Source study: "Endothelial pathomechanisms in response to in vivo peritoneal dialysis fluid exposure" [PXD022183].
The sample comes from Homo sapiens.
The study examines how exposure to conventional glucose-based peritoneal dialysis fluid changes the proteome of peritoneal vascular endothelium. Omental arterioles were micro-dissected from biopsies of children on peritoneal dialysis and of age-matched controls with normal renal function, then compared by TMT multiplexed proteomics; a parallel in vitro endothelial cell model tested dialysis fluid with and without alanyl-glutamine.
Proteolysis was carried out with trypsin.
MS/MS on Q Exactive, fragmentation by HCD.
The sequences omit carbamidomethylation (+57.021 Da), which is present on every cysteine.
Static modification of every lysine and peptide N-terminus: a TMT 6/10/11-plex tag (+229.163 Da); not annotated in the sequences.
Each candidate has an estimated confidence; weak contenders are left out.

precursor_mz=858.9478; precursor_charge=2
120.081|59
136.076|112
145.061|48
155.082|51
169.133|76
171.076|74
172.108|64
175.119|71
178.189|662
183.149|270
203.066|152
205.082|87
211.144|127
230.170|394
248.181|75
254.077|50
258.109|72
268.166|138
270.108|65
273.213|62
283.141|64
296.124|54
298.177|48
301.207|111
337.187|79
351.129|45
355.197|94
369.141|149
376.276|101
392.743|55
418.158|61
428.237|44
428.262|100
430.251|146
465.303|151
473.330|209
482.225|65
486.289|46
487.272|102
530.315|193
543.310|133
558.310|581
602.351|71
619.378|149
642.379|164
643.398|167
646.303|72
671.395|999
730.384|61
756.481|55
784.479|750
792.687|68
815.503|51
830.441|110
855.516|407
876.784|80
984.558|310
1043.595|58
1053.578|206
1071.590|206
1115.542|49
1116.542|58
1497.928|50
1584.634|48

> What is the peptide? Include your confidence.
AEGALLAESPLGSSDA
Conf.: firm, 99%
Also possible: -

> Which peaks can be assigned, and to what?
GS internal = 145.06; PL-CO internal = 183.15; SD internal = 203.07; y2 = 205.08; PL internal = 211.14; intact tag = 230.17; EGA internal = 258.11; PLG internal = 268.17; a1 = 273.21; SPL internal = 298.18; b1 = 301.21; SPLG internal = 355.20; y5-H2O = 418.16; b2 = 430.25; b3 = 487.27; a4 = 530.32; b4 = 558.31; a5 = 643.40; y7 = 646.30; b5 = 671.40; a6 = 756.48; b6 = 784.48; b7 = 855.52; b8 = 984.56; a9 = 1043.60; b9-H2O = 1053.58; b9 = 1071.59